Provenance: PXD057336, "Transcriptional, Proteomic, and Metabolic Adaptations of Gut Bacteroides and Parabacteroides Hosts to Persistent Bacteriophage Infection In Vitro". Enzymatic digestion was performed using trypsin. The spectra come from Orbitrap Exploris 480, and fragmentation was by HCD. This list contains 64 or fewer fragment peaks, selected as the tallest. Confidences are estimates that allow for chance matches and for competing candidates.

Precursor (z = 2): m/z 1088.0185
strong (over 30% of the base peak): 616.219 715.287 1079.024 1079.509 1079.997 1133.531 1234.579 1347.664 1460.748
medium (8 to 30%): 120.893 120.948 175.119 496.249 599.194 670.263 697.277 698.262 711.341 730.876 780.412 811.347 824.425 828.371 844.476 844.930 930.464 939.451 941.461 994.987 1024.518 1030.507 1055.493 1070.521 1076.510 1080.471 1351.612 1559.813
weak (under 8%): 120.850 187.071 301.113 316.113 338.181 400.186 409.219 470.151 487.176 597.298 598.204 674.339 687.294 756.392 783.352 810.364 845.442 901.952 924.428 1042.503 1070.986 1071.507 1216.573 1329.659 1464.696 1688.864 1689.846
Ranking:
1) DAEGNEVILTGHDINTSAYR | 99%
Formula: C91H143N27O35
Theoretical neutral mass: 2174.0240 Da
Error: -0.7 ppm
Share of listed intensity explained: 81%
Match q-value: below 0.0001
Precursor neutral mass: 2174.022 Da
Order taken from the database: none
Interpreted peaks: y1 +R 175.119, y2 +Y 338.181, y3 +A 409.219, y4 +S 496.249, y5 +T 597.298, y6 +N 711.341, y7 +I 824.425, y8 +D 939.451, y9 +H 1076.510, y10 +G 1133.531, y11 +T 1234.579, y12 +L 1347.664, y12^2 674.339, y13 +I 1460.748, y13^2 730.876, y14 +V 1559.813, y14^2 780.412, y15 +E 1688.864, y15^2 844.930, y16^2 +N 901.952, y17^2 +G 930.464, y18^2 +E 994.987, y19^2 +A 1030.507, b2 +DA 187.071, b3 +E 316.113, b5 +GN 487.176, b6 +E 616.219, b7 +V 715.287, b8 +I 828.371, b9 +L 941.461, b10 +T 1042.503, b13 +GHD 1351.612, b14 +I 1464.696, y11-H2O 1216.573, y12-H2O 1329.659, b5-NH3 470.151, b6-H2O 598.204, b6-NH3 599.194, b7-H2O 697.277, b7-NH3 698.262, b8-H2O 810.364, b8-NH3 811.347, b9-NH3 924.428, a7 687.294, precursor-NH3^2 1079.509, internal EGN 301.113